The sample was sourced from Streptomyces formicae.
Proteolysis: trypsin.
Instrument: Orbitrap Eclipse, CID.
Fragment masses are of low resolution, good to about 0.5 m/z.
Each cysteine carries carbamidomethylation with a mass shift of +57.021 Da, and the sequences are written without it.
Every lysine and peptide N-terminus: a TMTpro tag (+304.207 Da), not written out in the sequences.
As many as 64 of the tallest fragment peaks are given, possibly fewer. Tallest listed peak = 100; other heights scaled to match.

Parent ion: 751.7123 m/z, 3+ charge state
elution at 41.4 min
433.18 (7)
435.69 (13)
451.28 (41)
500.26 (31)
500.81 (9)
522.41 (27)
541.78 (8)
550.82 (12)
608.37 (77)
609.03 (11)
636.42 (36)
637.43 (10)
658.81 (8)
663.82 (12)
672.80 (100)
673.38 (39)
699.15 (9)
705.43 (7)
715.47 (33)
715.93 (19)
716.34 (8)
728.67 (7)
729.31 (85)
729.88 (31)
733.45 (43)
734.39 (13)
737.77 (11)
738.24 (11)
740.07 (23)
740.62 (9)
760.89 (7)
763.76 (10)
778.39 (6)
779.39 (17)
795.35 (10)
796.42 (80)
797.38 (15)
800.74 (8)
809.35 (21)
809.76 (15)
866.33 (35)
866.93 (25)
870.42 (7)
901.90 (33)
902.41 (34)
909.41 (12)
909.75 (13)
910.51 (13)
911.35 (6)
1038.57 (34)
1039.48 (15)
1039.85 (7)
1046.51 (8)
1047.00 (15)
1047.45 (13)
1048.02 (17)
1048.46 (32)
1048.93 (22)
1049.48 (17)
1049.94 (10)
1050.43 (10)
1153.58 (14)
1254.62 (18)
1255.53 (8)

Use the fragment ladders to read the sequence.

The precursor ion at m/z 751.7123 carries charge 3+, so its neutral mass is 2252.115 Da.

We read the y series from the C-terminus, starting from water plus a proton (19.018):
y1 451.28: +432.26 = K(+304.21)
y2 522.41: +71.13 = A
y3 636.42: +114.01 = N
y4 796.42: +160.00 = C(+57.02)
y5 909.41: +112.99 = L/I
y6 1038.57: +129.16 = E
y7 1153.58: +115.01 = D
y8 1254.62: +101.04 = T
From the end of the y ladder to the whole peptide (MH+): 998.50 = residues left unassigned

b series | from N-terminus | start H+ (1.007):
b1 433.18: +432.17 = Q with the terminal +304.21
b3 733.45: +300.27 = a gap that could be H + Y, or N + W
b4 870.42: +136.97 = H

Joining the ladders at b 870.42 and y 1254.62: 129.09 = E

Partial sequence: Q<gap 300.27>HETDELCNAK. L = Leu or Ile.

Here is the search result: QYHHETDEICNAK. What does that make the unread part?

YH accounts for the 300.27 gap (calc. 300.122).
The peptide's calculated mass is 2252.114 Da.

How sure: secure, 99%
Fragment assignments: b_1 = 433.18, b_4++ = 435.69, y_1 = 451.28, b_5++ = 500.26, y_2 = 522.41, b_6-H2O++ = 541.78, b_6++ = 550.82, b_7++ = 608.37, y_3 = 636.42, y_3 iso1 = 637.43, b_8-H2O++ = 663.82, b_8++ = 672.80, a_3 = 705.43, b_9++ = 729.31, b_3 = 733.45, b_3 iso1 = 734.39, y_10++ = 760.89, y_4-H2O = 778.39, y_4-NH3 = 779.39, y_4 = 796.42, y_4 iso1 = 797.38, b_10++ = 809.35, b_11++ = 866.33, b_4 = 870.42, b_12++ = 901.90, y_5 = 909.41, y_6 = 1038.57, y_6 iso1 = 1039.48, y_7 = 1153.58, y_8 = 1254.62, y_8 iso1 = 1255.53